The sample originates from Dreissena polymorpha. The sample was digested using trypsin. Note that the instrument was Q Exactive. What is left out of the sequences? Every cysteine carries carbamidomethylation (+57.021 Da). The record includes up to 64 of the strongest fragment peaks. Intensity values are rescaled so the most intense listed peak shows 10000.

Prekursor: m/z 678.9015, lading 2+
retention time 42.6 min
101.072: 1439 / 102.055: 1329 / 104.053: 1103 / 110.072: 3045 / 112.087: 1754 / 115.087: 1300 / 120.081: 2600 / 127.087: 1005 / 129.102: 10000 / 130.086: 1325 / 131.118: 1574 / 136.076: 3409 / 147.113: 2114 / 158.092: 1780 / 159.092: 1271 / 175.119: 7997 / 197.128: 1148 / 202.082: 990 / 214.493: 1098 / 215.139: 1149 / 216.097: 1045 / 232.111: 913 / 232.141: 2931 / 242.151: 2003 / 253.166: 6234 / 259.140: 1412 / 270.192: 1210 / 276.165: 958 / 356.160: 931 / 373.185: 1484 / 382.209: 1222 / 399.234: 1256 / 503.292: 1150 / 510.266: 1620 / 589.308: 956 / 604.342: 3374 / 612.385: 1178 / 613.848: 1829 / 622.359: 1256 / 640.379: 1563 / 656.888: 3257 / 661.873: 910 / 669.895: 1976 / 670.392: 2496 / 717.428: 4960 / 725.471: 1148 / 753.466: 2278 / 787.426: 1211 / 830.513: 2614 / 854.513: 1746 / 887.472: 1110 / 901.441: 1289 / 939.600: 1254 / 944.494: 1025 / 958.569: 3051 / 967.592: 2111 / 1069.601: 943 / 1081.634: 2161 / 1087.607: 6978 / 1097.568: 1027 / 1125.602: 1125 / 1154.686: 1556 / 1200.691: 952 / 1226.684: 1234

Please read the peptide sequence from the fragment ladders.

The uncharged mass of the precursor at m/z 678.9015 (2+) is 1355.788 Da.

The y-ion series, read from the C-terminus, with a start of 19.018 (water plus a proton):
y1 175.119: +156.101 = R
y2 276.165: +101.046 = T
y4 503.292: +227.127 = a gap that may be A + R, or L/I + N, or Q + V (this step gives no order)
y5 604.342: +101.050 = T
y6 717.428: +113.086 = L/I
y7 830.513: +113.085 = L/I
y8 958.569: +128.056 = Q
y9 1087.607: +129.038 = E
Taking the last y ion from MH+ leaves 269.19 = a gap that may be L/I + R (this step gives no order)

From a start of one proton (1.007), the b ions read from the N-terminal end:
b2 270.192: +269.185 = a gap that may be L/I + R (this step gives no order)
b3 399.234: +129.042 = E
b5 640.379: +241.145 = a gap that may be L/I + Q (this step gives no order)
b6 753.466: +113.087 = L/I
b7 854.513: +101.047 = T
b8 967.592: +113.079 = L/I
b9 1081.634: +114.042 = N
Remaining mass between the last b ion and MH+ - H2O: 257.15 = a gap that may be E + K, or R + T (this step gives no order)

These steps get as far as (269.185 Da)EQLLTLNTR, leaving the gaps open. Read L as L or I.

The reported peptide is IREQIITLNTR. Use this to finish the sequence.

269.185 Da is IR, whose residues add up to 269.185.
The whole peptide comes to 1355.788 Da, against 1355.788 measured.

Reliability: 99%
Peak assignments:
175.119 → y1
276.165 → y2
503.292 → y4
604.342 → y5
717.428 → y6
830.513 → y7
958.569 → y8
1087.607 → y9
622.359 → y10++
270.192 → b2
399.234 → b3
640.379 → b5
753.466 → b6
854.513 → b7
967.592 → b8
1081.634 → b9
158.092 → y1-NH3
259.140 → y2-NH3
373.185 → y3-NH3
1069.601 → y9-H2O
1226.684 → y10-NH3
613.848 → y10-NH3++
253.166 → b2-NH3
382.209 → b3-NH3
510.266 → b4-NH3
612.385 → a5
725.471 → a6
939.600 → a8
669.895 → parent-H2O++
670.392 → parent-NH3++
197.128 → internal IT-H2O
215.139 → internal IT
216.097 → internal NT
242.151 → internal QI
101.072 → immonium Q
102.055 → immonium E
112.087 → immonium R-NH3